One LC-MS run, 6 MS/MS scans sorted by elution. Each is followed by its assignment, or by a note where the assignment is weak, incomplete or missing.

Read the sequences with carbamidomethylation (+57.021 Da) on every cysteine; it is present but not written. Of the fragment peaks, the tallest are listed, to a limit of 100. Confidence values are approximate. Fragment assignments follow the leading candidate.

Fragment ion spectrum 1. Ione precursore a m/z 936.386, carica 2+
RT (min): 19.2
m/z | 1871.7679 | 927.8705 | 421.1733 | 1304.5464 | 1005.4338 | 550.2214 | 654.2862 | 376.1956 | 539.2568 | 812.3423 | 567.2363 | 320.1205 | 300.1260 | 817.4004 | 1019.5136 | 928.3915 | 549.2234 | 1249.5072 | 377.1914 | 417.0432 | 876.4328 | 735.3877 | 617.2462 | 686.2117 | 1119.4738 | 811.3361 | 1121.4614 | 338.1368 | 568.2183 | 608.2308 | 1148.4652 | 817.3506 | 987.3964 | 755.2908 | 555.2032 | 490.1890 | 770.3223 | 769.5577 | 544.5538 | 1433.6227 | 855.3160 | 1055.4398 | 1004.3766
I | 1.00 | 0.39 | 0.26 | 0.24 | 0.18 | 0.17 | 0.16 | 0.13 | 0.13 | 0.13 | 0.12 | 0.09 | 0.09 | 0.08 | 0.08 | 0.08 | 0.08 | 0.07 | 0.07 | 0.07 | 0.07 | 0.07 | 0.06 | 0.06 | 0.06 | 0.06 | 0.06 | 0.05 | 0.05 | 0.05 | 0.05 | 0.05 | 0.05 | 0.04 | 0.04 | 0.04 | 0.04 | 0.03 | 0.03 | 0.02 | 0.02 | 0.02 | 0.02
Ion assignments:
376.1956: y3
539.2568: y4
654.2862: y5
817.3506: y6
1005.4338: y8
1119.4738: y9
1304.5464: y11
811.3361: y14^2
338.1368: b3
568.2183: b5
1055.4398: b10
320.1205: b3-H2O
421.1733: b4-H2O
550.2214: b5-H2O
608.2308: b6-NH3
927.8705: prec-NH3^2
1871.7679: prec
Peptide call: SYSTQ[+0.9840]GQNSTYDYSNR
Certainty: 95%
Theoretical neutral mass: 1870.7606 Da
Source protein: Vitellogenin II (SAMN05444388_102518, A0A1M5JG88)

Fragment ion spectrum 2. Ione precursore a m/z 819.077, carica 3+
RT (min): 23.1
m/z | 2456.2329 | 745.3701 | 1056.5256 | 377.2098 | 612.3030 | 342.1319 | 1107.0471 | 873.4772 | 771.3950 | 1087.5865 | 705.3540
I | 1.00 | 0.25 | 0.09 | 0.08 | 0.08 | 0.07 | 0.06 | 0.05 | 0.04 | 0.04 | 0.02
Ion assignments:
377.2098: y3
745.3701: y7
873.4772: y8
771.3950: y15^2
1056.5256: y20^2
1107.0471: y21^2
612.3030: b12-NH3^2
Peptide call: EITPEKTDSPAAENVKPAAEETK
Certainty: 90%
Theoretical neutral mass: 2454.2126 Da
Source protein: Uncharacterized protein (SAMN05444388_102164, A0A1M5ILU5)

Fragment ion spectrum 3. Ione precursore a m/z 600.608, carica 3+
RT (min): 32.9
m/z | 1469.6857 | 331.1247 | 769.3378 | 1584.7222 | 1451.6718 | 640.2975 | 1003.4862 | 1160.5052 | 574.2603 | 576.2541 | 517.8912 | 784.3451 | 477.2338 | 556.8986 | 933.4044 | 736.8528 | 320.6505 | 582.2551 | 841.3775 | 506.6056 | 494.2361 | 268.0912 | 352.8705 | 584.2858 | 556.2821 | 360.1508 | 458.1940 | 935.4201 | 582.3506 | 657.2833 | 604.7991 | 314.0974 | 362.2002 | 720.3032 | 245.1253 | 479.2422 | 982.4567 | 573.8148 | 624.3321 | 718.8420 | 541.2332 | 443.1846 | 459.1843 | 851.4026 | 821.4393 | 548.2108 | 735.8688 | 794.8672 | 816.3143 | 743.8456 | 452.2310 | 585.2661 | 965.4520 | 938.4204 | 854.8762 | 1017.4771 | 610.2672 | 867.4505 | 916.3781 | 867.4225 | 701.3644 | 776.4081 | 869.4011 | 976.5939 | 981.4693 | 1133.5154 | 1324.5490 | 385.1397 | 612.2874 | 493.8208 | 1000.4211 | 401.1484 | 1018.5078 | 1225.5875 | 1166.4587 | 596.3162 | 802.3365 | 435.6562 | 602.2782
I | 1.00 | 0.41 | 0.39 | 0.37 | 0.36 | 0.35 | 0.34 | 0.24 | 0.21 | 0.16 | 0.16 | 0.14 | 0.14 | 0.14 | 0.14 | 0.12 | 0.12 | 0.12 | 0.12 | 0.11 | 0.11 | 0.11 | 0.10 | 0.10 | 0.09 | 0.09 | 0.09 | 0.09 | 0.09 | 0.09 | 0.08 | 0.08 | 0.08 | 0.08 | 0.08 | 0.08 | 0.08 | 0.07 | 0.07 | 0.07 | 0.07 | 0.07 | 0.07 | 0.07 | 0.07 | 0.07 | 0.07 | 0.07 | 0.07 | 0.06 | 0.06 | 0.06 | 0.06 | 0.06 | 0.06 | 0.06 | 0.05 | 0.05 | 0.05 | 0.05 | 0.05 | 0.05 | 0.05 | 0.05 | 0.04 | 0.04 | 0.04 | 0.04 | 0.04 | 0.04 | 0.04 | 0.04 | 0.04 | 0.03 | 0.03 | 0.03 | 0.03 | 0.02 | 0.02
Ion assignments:
362.2002: y4
477.2338: y5
640.2975: y6
320.6505: y6^2
769.3378: y7
982.4567: y9
1225.5875: y11
1469.6857: y13
1584.7222: y14
331.1247: b3
1160.5052: b10
1451.6718: y13-H2O
784.3451: y14-NH3^2
841.3775: y15-NH3^2
314.0974: b3-NH3
458.1940: b8-NH3^2
701.3644: internal PFDKNV
Peptide call: TNDPFDKNVQ[+0.9840]YDSAGK
Certainty: 50%
Not ruled out: TNDPFDKN[+0.9840]VQYDSAGK 45%
Source protein: Outer membrane receptor for ferrienterochelin and colicins (SAMN05444388_108106, A0A1M5RDD6)

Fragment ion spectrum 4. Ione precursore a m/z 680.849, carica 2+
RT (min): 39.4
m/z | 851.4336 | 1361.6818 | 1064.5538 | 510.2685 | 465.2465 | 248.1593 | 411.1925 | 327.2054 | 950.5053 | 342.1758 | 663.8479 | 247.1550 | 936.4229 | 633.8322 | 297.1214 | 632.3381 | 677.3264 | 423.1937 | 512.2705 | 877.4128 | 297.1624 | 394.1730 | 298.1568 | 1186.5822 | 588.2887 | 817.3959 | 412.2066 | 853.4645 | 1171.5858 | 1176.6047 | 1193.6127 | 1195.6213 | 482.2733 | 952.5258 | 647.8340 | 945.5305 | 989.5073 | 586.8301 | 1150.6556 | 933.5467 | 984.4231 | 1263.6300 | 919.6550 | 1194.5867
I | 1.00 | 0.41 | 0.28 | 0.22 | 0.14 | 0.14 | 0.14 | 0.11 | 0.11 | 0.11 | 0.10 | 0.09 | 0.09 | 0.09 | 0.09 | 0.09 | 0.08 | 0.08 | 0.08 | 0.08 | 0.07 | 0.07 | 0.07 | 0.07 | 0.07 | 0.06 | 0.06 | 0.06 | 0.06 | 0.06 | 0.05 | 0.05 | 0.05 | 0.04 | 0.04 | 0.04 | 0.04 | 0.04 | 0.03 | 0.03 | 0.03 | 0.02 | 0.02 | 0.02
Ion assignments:
851.4336: y7
950.5053: y8
1064.5538: y9
1263.6300: y11
632.3381: y11^2
411.1925: b4
510.2685: b5
1186.5822: b11
588.2887: y10-NH3^2
394.1730: b4-NH3
482.2733: a5
342.1758: internal QNV
677.3264: internal PEIHEA
Peptide call: PAQNVPEIHEAR
Certainty: 70%
Not ruled out: another sequence or form 30%

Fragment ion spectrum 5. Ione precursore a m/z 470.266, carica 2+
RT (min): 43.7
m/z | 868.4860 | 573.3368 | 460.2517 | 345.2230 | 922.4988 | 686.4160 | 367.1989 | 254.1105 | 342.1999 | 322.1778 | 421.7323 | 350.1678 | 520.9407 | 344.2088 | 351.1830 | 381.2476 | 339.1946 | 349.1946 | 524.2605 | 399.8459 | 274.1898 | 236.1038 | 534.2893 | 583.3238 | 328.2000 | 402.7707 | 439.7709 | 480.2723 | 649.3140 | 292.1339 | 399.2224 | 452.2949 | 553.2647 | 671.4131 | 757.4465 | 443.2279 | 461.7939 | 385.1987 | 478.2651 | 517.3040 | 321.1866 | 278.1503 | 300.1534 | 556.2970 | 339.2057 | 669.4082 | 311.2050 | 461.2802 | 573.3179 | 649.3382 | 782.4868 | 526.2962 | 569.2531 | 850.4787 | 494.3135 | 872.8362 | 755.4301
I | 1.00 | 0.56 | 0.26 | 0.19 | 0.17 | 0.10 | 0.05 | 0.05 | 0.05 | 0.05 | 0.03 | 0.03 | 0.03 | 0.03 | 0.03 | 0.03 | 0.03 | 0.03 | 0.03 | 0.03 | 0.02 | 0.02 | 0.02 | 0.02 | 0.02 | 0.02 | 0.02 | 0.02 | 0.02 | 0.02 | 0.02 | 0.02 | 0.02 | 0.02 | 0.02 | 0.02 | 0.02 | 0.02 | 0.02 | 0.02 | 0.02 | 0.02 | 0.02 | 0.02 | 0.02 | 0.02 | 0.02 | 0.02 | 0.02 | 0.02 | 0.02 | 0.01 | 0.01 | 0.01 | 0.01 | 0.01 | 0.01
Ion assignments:
274.1898: y2
345.2230: y3
460.2517: y4
573.3368: y5
686.4160: y6
757.4465: y7
868.4860: y8
254.1105: b3
367.1989: b4
480.2723: b5
328.2000: y3-NH3
443.2279: y4-NH3
850.4787: y8-H2O
236.1038: b3-H2O
350.1678: b4-NH3
649.3140: b7-NH3
300.1534: internal LDA
342.1999: internal LLD
399.2224: internal LDAV
Peptide call: AQ[-17.0265]ALLDAVR
Certainty: 75%
Not ruled out: another sequence or form 25%

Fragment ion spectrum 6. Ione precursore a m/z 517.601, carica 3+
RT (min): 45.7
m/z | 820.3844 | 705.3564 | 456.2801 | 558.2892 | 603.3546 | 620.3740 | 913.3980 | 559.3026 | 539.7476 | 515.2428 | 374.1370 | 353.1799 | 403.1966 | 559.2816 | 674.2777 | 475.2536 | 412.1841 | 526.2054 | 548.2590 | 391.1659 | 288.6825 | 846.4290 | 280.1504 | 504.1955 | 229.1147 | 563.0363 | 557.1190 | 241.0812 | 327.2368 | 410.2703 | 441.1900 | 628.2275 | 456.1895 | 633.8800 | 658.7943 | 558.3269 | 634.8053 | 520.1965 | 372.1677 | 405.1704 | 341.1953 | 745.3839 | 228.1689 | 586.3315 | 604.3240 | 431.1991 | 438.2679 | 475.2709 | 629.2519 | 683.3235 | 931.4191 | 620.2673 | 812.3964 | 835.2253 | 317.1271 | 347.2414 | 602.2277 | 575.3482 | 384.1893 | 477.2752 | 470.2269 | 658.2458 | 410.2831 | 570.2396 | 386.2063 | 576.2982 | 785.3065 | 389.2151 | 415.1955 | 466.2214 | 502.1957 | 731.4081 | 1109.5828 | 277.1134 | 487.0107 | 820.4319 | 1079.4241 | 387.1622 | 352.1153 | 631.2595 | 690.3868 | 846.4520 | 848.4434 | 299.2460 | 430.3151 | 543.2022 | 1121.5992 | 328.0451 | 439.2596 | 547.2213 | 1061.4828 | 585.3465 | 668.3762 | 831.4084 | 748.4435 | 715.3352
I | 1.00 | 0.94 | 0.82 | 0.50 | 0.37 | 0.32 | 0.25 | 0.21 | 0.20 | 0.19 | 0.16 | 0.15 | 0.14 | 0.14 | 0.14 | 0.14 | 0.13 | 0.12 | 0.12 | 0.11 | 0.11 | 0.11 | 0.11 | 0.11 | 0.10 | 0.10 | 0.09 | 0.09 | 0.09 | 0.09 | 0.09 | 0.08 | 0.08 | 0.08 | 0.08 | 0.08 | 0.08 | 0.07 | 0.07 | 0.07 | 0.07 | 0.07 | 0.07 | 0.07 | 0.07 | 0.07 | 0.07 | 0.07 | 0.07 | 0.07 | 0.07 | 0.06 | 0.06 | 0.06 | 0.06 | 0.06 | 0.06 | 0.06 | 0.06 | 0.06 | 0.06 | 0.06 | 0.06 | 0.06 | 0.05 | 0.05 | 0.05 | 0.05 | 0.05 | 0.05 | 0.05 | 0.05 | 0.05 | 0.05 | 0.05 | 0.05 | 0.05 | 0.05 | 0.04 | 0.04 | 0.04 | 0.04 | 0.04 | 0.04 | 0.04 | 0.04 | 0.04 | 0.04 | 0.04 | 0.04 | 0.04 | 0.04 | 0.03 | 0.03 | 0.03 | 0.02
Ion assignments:
558.2892: y5
705.3564: y6
353.1799: y6^2
820.3844: y7
548.2590: y9^2
228.1689: b2
327.2368: b3
456.2801: b4
603.3546: b5
731.4081: b6
846.4290: b7
386.2063: y3-H2O
470.2269: y4-NH3
931.4191: y8-NH3
539.7476: y9-NH3^2
438.2679: b4-H2O
439.2596: b4-NH3
585.3465: b5-H2O
586.3315: b5-NH3
299.2460: a3
412.1841: internal AT[-18.0106]EQ
475.2536: internal VVEF
Peptide call: KVVEFQDFAT[-18.0106]EQK
Certainty: 50%
Not ruled out: KVVEFQDFATE[-18.0106]QK 35%
Source protein: Large ribosomal subunit protein uL3 (rplC, A5FMY1)

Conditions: In terms of species, the sample is from Flavobacterium johnsoniae. Recorded for this sample: medium: CYE medium. Digest: trypsin. The instrument used was timsTOF Pro.